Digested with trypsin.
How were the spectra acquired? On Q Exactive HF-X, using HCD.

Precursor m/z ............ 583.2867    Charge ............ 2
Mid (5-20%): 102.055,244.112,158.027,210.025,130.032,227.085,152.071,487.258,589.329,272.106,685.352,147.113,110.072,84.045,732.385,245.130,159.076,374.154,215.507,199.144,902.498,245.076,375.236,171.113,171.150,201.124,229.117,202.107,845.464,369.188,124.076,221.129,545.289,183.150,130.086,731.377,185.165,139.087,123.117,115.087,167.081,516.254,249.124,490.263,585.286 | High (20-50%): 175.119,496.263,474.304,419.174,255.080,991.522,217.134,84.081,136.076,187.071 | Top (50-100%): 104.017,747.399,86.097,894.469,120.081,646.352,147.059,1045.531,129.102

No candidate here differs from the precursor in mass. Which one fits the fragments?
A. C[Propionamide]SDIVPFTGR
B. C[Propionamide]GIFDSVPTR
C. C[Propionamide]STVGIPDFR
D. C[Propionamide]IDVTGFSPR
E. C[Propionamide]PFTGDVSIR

It is E, C[Propionamide]PFTGDVSIR. Matched ions (b and y): 3 for A, 3 for B, 3 for C, 3 for D and 11 for E.

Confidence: 0.90
Ion assignments: 175.119 = y1, 375.236 = y3, 474.304 = y4, 589.329 = y5, 646.352 = y6, 747.399 = y7, 894.469 = y8, 991.522 = y9, 496.263 = y9++, 272.106 = b2, 419.174 = b3, 487.258 = y9-H2O++, 147.059 = a1, 244.112 = a2, 159.076 = int(TG), 201.124 = int(SI), 217.134 = int(PF-CO), 221.129 = int(FT-CO), 245.130 = int(PF), 249.124 = int(FT), 86.097 = L/I immonium, 120.081 = F immonium